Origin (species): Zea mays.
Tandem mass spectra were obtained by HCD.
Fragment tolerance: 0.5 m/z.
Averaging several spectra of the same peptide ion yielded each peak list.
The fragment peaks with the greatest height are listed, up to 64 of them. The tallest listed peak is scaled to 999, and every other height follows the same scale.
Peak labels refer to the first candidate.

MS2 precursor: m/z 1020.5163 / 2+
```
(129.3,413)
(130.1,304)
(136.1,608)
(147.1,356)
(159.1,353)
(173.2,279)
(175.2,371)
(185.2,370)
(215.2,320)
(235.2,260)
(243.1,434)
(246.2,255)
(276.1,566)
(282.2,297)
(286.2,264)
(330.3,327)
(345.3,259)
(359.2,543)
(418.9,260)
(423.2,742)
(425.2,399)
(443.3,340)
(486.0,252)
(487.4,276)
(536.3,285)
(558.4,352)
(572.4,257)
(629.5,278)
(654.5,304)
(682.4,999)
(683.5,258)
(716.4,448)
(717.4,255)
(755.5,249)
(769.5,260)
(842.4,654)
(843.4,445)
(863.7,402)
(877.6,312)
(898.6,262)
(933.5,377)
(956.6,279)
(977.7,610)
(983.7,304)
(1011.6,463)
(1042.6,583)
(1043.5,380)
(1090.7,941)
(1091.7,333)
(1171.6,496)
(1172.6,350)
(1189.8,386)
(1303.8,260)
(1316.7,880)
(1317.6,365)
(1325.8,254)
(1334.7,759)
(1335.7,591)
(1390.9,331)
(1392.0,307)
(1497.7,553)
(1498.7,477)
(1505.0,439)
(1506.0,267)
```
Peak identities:
  1090.7 y10
  423.2 b3
  977.7 y9
  276.1 b2
  359.2 y3
  1011.6 parent-H2O++
  716.4 y7
  1505.0 y14
  863.7 y8
  1189.8 y11
  933.5 b8-NH3
  147.1 y1
  558.4 y5
  1091.7 y10 isotope
  1390.9 y13
  1392.0 y13 isotope
  536.3 b4
  629.5 y6
  487.4 y4
  1506.0 y14 isotope
  1303.8 y12
  246.2 y2
  717.4 y7 isotope
Match: M(+15.99)QM(+15.99)LNSNVLNFSAAQIVK (99%)
PTMs: oxidation on M1 and oxidation on M3
Chemical formula: C87H146N24O28S2
Calculated mass: 2039.0180 Da
Explained intensity: 37%
Order not shown by the fragments: M1-Q2